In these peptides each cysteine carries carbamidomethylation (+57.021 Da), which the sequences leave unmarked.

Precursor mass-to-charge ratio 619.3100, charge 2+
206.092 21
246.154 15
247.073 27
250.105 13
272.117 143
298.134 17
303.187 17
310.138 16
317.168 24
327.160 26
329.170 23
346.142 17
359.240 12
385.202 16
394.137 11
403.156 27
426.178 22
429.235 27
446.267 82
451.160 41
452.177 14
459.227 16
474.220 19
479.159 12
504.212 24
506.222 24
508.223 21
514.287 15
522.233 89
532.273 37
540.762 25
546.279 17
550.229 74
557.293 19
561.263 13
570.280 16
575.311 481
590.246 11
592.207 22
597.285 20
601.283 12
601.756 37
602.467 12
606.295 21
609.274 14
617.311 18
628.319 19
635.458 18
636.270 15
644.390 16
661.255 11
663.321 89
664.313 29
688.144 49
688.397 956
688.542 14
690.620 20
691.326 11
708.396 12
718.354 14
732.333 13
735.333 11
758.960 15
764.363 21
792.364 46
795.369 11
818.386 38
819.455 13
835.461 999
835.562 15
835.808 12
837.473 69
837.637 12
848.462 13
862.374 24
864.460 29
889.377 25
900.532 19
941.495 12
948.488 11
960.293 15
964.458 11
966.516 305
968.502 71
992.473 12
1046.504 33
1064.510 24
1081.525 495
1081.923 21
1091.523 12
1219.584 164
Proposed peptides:
  GVDMFIESLAR (confidence 99%)
Modifications: none; Elemental formula: C54H88N14O17S; Explained intensity: 69%; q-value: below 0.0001; Source protein: Glycogen [starch] synthase (PDIGIT_LOCUS2589, A0A9W4U5D1); Neutral mass: 1236.605 Da; Order not shown by the fragments: G1-V2, A10-R11
Peak labels: {"y2": 246.154, "int. DM": 247.073, "int. VDM": 346.142, "y3": 359.240, "y4": 446.267, "a5": 522.233, "y9-H2O^2+": 532.273, "b5": 550.229, "y5": 575.311, "b6": 663.321, "y6": 688.397, "a7": 764.363, "b7": 792.364, "y7": 835.461, "y8-H2O": 948.488, "y8": 966.516, "b9": 992.473, "y9-NH3": 1064.510, "y9": 1081.525}

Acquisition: This sample is of Periconia digitata origin. The sample: strain: Y3 (CNCM I-4278); material: mycelium. Enzyme: trypsin. Instrument of acquisition: timsTOF Pro.